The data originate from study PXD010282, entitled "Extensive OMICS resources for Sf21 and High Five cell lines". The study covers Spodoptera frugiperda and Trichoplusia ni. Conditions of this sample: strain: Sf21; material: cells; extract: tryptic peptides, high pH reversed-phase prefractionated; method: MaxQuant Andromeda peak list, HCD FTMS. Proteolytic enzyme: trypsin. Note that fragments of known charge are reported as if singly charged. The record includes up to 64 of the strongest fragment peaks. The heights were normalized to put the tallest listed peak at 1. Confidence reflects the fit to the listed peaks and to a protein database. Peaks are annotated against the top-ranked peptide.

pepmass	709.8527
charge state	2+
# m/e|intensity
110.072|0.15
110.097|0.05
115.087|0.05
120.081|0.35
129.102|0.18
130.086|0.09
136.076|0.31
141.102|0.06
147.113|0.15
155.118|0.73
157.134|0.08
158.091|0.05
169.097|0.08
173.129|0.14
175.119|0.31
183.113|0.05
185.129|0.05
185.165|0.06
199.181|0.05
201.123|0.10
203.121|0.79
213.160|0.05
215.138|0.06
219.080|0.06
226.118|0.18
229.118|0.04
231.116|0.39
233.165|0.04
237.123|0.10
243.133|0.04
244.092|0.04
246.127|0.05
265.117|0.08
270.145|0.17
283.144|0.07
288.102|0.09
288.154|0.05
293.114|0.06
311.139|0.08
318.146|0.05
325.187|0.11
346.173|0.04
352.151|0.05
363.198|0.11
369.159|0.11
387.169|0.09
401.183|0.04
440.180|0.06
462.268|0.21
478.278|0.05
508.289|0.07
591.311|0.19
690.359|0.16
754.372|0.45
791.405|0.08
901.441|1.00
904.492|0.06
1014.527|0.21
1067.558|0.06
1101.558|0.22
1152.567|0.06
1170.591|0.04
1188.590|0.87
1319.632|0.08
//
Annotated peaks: y1 at 175.119, y3 at 363.198, y4 at 462.268, y5 at 591.311, y6 at 754.372, y7 at 901.441, y8 at 1014.527, y9 at 1101.558, y10 at 1188.590, y11 at 1319.632, b2 at 231.116, b3 at 318.146, y1-NH3 at 158.091, y3-NH3 at 346.173, b4-H2O at 387.169, a2 at 203.121, int SI-CO at 173.129, int SI-H2O at 183.113, int SI at 201.123, int MS at 219.080, int EV at 229.118, int YE-CO at 265.117, int SSI-H2O at 270.145, int FY-CO at 283.144, int SSI at 288.154, int YE at 293.114, int FY at 311.139, int FYE at 440.180, immonium F at 120.081, immonium Y at 136.076
Putative peptide: VMSSIFYEVSTR (firm, 99%)
Precursor error: -0.2 ppm
Bonds covered: 10 of 11
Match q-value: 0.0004